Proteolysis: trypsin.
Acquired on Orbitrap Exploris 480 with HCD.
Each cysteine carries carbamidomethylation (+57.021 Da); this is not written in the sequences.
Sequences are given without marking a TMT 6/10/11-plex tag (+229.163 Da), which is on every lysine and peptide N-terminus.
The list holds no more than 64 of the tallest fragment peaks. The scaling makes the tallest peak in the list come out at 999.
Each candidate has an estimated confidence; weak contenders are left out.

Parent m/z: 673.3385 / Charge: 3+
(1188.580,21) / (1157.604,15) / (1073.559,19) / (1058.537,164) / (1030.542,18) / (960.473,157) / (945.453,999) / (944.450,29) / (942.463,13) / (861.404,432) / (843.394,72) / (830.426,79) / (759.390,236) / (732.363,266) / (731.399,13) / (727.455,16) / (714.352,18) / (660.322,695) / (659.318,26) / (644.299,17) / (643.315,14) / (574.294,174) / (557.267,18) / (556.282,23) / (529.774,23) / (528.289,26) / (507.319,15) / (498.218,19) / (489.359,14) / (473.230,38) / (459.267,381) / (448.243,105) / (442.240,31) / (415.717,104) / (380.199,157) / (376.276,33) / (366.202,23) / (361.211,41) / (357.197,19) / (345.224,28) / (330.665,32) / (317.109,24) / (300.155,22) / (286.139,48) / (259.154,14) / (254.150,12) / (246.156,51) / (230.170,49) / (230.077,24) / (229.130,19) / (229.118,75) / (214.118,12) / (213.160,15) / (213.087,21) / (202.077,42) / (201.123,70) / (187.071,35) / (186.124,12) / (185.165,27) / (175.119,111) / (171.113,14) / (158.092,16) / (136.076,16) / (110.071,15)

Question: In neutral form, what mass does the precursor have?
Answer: Evaluating 3 × (m/z − 1.00728) gives 2016.994 Da.

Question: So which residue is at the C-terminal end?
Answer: R (arginine).

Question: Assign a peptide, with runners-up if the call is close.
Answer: MSPDVADLVEASN(+0.98)NVAR
Probability correct: 0.98
Not ruled out: n/a

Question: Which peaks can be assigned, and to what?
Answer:
175.119  y1 +R
246.156  y2 +A
345.224  y3 +V
459.267  y4 +N
574.294  y5 +N(+0.98)
732.363  y7 +AS
861.404  y8 +E
960.473  y9 +V
1073.559  y10 +L
1188.580  y11 +D
361.211  b1 +M
448.243  b2 +S
660.322  b4 +PD
759.390  b5 +V
830.426  b6 +A
945.453  b7 +D
1058.537  b8 +L
1157.604  b9 +V
158.092  y1-NH3
229.130  y2-NH3
442.240  y4-NH3
557.267  y5-NH3
643.315  y6-H2O
644.299  y6-NH3
714.352  y7-H2O
843.394  y8-H2O
942.463  y9-H2O
731.399  a5
1030.542  a8
171.113  VA internal
185.165  LV-CO internal
186.124  NV-CO internal
187.071  AD internal
201.123  DL-CO internal
213.087  PD internal
213.160  LV internal
214.118  NV internal
229.118  DL internal
230.077  N(+0.98)N internal
286.139  DVA internal
300.155  ADL internal
317.109  SN(+0.98)N internal
498.218  PDVAD internal
230.170  intact tag